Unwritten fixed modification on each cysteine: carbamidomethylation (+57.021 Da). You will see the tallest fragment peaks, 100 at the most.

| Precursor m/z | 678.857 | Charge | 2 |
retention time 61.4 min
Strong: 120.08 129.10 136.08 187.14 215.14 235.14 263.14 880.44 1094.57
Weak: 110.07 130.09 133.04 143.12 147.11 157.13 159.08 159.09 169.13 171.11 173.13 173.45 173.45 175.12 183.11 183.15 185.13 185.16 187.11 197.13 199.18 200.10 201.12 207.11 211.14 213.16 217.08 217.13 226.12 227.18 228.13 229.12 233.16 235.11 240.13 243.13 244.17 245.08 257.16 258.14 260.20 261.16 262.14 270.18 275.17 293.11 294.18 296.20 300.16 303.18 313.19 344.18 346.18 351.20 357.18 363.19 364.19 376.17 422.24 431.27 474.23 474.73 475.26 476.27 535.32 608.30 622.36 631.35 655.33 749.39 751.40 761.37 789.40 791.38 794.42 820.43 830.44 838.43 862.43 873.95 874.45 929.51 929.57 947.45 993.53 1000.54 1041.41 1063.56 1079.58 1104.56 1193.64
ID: YVTLEESIAGFK (prob. 99%)
PTMs: none
Calculated mass: 1355.6973 Da
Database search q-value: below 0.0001
Protein match: ATP synthase subunit beta (atpD, A0AA86AK08)
Position in protein: 421-432
Protein's organism: Sulfurospirillum multivorans
Residues whose order the peaks leave open: none
Labelled peaks: Imm-F 120.08, y1-18 129.10, y1-17 130.09, Imm-Y 136.08, y1 147.11, int(IA-28) 157.13, int(VT-28) 173.13, int(VT-18) 183.11, int(IA) 185.13, int(TL-28) 187.14, int(TL-18) 197.13, int(VT) 201.12, int(TL) 215.14, int(ES) 217.08, a2 235.14, int(LE) 243.13, b2 263.14, y2 294.18, int(TLE) 344.18, b3-18 346.18, y3 351.20, b3 364.19, y4 422.24, y5 535.32, y6 622.36, y7 751.40, y8-18 862.43, y8 880.44, y9 993.53, y10 1094.57, y11 1193.64

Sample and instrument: Species listed for the study: Sulfurospirillum multivorans and Sulfurospirillum cavolei NBRC 109482. Peptides were produced with trypsin as the protease. The spectra come from Orbitrap Fusion, and fragmentation was by HCD.